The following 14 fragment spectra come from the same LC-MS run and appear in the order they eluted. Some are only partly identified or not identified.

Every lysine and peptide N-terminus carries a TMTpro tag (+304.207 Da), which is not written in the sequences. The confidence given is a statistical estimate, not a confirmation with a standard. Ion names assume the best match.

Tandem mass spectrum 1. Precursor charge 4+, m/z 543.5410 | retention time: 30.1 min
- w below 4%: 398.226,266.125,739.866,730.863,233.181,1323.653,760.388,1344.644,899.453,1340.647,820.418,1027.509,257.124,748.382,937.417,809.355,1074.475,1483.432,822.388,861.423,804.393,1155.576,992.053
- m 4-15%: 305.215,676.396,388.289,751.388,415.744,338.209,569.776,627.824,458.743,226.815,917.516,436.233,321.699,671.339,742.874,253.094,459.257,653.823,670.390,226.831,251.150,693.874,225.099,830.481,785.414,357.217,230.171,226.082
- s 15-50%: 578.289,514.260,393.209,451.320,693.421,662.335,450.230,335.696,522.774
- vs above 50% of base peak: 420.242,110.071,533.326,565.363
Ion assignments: imm(H) 110.07, int. SH 225.10, int. IH 251.15, int. HD 253.09, int. QQ 257.12, int. HQ 266.13, cleaved tag 305.22, b3²⁺ 335.70, b4²⁺ 393.21, y4²⁺ 415.74, b1 420.24, b5²⁺ 450.23, y1 451.32, y5²⁺ 459.26, b6²⁺ 514.26, b2 533.33, y2 565.36, b7-NH3²⁺ 569.78, b7²⁺ 578.29, b8²⁺ 627.82, b9-H2O²⁺ 662.34, b3 670.39, b9²⁺ 671.34, y3-NH3 676.40, y3 693.42, y9²⁺ 693.87, b10-H2O²⁺ 730.86, b10²⁺ 739.87, y10-NH3²⁺ 742.87, y10²⁺ 751.39, b4 785.41, y4 830.48, b5 899.45, y5 917.52, b6 1027.51, b7 1155.58, b9-H2O 1323.65
Matches:
* DIHDNQQVSHQNK - 99%

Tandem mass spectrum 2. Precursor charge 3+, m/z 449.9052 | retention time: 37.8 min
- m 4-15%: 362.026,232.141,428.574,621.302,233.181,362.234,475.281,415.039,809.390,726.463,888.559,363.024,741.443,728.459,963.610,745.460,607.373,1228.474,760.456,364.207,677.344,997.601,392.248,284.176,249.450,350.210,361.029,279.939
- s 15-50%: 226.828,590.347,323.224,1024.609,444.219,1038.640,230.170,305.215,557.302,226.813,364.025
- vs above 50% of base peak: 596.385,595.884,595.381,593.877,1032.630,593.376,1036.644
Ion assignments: y2 232.14, cleaved tag 305.22, b1 362.23, b4²⁺ 364.21, p-CH4SO³⁺ 428.57, y4-CH4SO 444.22, y5-CH4SO 557.30, b3 590.35, y5 621.30, y7-CH4SO 809.39
Matches:
* GIDHLM[Oxidation]EGR - 55%
* GLDHLM[Oxidation]EGR - 30%
The sequence fits with Ile and with Leu.

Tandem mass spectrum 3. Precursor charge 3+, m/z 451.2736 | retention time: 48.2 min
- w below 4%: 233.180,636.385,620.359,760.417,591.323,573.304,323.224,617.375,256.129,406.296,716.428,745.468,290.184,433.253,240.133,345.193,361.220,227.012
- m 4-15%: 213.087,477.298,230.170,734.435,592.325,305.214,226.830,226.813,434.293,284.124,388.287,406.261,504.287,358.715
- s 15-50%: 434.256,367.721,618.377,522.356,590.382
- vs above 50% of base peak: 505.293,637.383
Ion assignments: int. PD 213.09, int. APD 284.12, cleaved tag 305.21, y4-H2O²⁺ 358.72, y4²⁺ 367.72, a1 406.26, b1 434.26, y1-NH3 434.29, y2 522.36, a3 590.38, b3 618.38, y3-NH3 620.36, y3 637.38, y4-H2O 716.43, y4 734.44
Matches:
* EIAPDAK - 45%
* EIADPAK - 20%
* other - 35%
Two adjacent residues could be the other way round.

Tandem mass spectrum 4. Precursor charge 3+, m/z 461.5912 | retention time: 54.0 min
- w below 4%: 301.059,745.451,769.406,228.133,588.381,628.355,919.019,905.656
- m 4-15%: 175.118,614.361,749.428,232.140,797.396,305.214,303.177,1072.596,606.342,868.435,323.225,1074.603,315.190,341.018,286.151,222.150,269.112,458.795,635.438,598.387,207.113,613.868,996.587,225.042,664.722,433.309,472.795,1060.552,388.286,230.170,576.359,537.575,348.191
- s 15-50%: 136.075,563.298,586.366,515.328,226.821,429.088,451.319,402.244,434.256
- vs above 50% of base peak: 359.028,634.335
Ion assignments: imm(Y) 136.08, y1 175.12, int. VQ 228.13, y2-NH3 286.15, y2 303.18, cleaved tag 305.21, int. YAL 348.19, y3 402.24, b1 434.26, y4 515.33, b2 563.30, y5 586.37, a3 606.34, b3 634.34, y6 749.43, a4 769.41, b4 797.40, b5 868.44
Matches:
* EEAYALVQR - 99%

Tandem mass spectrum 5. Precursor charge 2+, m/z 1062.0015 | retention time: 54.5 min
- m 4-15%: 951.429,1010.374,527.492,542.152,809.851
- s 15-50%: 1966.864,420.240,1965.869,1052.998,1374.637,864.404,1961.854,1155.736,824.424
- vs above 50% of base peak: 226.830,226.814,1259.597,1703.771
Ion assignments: b1 420.24, y7 824.42, b5 864.40, b6 951.43, p-H2O²⁺ 1053.00, y11 1259.60, y12 1374.64, y15 1703.77
Matches:
* DSQNDSFSNTTFSVNR - 90%

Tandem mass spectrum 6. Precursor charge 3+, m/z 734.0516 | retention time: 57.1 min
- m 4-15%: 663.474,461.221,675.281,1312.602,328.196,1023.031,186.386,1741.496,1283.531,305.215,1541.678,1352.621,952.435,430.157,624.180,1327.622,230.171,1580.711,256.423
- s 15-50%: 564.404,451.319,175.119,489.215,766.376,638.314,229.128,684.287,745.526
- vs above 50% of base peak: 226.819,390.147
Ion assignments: cleaved tag 305.22, int. QGED 430.16, y1 451.32, y2 564.40, b3 638.31, y3 663.47, b4 766.38, b6 952.44
Matches:
* M[Oxidation]GEQGEDANDVAVLK - 90%

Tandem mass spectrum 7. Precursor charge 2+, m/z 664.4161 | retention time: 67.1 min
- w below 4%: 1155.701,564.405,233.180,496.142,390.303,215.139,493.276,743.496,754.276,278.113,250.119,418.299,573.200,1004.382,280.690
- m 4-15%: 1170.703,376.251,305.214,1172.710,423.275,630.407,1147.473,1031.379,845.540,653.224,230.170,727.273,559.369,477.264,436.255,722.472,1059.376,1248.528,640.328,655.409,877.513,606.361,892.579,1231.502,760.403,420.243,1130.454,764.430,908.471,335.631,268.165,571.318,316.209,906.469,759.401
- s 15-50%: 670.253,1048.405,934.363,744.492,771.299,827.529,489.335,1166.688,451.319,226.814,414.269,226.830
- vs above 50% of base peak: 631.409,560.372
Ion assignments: cleaved tag 305.21, b1 436.26, y1 451.32, b2 493.28, y2 564.41, b3 606.36, p-H2O²⁺ 655.41, y4 722.47, b5 764.43, b6 877.51, y6 892.58
Matches:
* MGISALK - 90%

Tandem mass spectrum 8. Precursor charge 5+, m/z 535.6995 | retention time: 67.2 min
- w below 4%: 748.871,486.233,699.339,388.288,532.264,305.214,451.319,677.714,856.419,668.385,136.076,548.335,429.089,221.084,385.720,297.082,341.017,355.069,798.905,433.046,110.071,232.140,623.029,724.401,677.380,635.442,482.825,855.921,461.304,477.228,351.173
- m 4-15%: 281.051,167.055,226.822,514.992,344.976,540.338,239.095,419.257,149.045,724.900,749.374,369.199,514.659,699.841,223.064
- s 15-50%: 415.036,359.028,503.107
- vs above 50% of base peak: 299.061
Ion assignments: imm(H) 110.07, imm(Y) 136.08, y2 232.14, cleaved tag 305.21, y3 369.20, b1 419.26, b3²⁺ 482.83, y4 532.26, b4²⁺ 540.34, b11³⁺ 623.03, b12³⁺ 677.38, b12³⁺ iso1 677.71, y11²⁺ 699.34, y11²⁺ iso1 699.84, y12²⁺ 748.87, y12²⁺ iso1 749.37, y14²⁺ 855.92
Matches:
* NIKDVVFDRNGYLYHGR - 90%

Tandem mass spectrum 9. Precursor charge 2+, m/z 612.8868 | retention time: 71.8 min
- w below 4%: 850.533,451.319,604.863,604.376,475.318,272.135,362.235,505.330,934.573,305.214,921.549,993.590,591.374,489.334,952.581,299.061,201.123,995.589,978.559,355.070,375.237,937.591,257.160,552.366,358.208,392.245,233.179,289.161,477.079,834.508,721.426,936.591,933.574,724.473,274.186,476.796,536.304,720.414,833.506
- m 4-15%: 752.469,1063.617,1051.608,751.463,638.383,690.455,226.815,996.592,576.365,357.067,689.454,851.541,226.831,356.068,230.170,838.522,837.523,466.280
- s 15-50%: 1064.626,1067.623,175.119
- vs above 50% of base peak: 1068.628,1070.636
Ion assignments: y1 175.12, y2-NH3 257.16, y2 274.19, cleaved tag 305.21, y3-NH3 358.21, b1 362.24, y3 375.24, b2 475.32, p-NH3²⁺ 604.38, b3 638.38, b4 751.46, b5 850.53, b6-H2O 933.57
Matches:
* GLYLVTVR - 90%

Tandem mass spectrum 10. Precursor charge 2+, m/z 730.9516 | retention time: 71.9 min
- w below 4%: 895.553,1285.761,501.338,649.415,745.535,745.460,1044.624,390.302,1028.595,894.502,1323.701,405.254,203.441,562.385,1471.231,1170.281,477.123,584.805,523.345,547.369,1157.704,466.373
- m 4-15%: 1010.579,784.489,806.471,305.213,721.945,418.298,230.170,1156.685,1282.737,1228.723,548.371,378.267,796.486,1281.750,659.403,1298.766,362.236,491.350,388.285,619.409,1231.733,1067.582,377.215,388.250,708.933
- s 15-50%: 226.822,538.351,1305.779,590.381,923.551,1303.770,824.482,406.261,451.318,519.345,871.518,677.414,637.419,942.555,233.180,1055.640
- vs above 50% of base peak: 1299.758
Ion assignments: cleaved tag 305.21, a1 378.27, b1 406.26, y1 451.32, a2 491.35, b2-H2O 501.34, b2 519.35, y2 538.35, a3 562.39, b3 590.38, y3-H2O 619.41, y3 637.42, a4 649.42, b4-H2O 659.40, b4 677.41, p-H2O²⁺ 721.95, y4 784.49, a5 796.49, b5-H2O 806.47, b5 824.48, y5 871.52, a6 895.55, b6 923.55, y6 942.56, b7 1010.58, y7 1055.64
Matches:
* TLASFVSK - 99%

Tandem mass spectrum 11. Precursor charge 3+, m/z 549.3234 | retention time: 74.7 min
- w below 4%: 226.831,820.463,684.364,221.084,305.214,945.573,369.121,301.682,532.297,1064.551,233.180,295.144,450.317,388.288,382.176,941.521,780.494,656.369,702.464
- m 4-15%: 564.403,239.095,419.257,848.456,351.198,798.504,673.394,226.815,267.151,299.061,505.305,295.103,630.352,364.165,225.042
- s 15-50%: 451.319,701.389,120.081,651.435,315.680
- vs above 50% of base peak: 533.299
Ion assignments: imm(F) 120.08, int. FF-CO 267.15, int. FF 295.14, cleaved tag 305.21, int. FFS-H2O 364.17, int. FFS 382.18, b1 419.26, y1 451.32, a2 505.31, b2 533.30, y2 564.40, b3 630.35, y3 651.44, a4 673.39, b4-NH3 684.36, b4 701.39, y4-H2O 780.49, y4 798.50, a5 820.46, b5 848.46, y5 945.57, b7-H2O 1064.55
Matches:
* NNPAFFSIK - 99%

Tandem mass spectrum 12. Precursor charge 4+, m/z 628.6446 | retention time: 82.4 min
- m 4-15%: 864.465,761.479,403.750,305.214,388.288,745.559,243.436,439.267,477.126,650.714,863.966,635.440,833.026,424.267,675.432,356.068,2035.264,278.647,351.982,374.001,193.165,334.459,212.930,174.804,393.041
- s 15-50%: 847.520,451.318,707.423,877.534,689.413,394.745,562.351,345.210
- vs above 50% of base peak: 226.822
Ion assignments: cleaved tag 305.21, y5²⁺ 424.27, y1 451.32, y3 635.44, int. LEK 675.43, b4-H2O 689.41, b4 707.42, y8²⁺ 761.48, b10²⁺ 833.03, y5 847.52, b6 877.53
Matches:
* SLTTVALLEKPDALK - 90%

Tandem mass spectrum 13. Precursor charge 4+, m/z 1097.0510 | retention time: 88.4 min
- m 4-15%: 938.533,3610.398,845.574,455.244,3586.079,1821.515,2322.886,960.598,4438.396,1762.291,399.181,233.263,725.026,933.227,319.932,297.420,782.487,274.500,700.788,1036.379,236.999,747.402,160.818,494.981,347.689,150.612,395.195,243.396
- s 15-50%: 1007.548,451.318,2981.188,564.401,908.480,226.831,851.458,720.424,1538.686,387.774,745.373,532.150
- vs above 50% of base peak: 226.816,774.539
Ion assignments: y4²⁺ 387.77, y1 451.32, y2 564.40, b4 720.42, y4 774.54, y5 845.57, b5 851.46, b6 908.48, y6 960.60, b7 1007.55, b12 1538.69
Matches:
* SLNTMGVGDEDDFILSAGPATEVIDQDGGSEDAPIIK - 90%

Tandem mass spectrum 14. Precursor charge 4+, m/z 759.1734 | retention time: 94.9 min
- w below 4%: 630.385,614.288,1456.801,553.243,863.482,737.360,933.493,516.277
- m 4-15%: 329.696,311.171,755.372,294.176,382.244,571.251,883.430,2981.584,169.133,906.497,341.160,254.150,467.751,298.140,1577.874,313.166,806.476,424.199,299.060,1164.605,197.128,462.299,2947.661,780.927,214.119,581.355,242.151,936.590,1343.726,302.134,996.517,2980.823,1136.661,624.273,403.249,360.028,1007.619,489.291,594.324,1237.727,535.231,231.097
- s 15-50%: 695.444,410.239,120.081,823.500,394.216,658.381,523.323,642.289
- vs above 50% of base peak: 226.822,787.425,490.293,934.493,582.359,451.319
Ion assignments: imm(F) 120.08, int. PV-CO 169.13, int. PV 197.13, int. VGG 214.12, int. TE 231.10, int. LQ 242.15, int. PVG 254.15, int. PAE 298.14, int. TEA 302.13, int. PVGG 311.17, int. PGW 341.16, int. PVGGV 410.24, y1 451.32, a2 462.30, b2 490.29, int. PVGGVI 523.32, int. PGWTE 571.25, y2 582.36, a4 630.39, int. PGWTEA 642.29, b4 658.38, y3 695.44, y11-NH3²⁺ 780.93, b5 787.43, y4-NH3 806.48, y4 823.50, a6 906.50, b6 934.49, y5 936.59, y6 1007.62, y7 1136.66, b11 1343.73, b12 1456.80, y11 1577.87
Matches:
* GQPAEFPVGGVIPGWTEALQLMK - 99%

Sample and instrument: Sample from Bdellovibrio bacteriovorus HD100. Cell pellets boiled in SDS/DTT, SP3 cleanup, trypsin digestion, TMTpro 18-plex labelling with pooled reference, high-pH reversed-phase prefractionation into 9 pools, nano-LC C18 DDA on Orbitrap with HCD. Recorded for this sample: strain: HD100 and K-12 MG1655; material: cell pellet; genotype: wild type; medium: Ca/HEPES buffer. Proteins were proteolysed with trypsin. The peptides were measured on Orbitrap Fusion Lumos.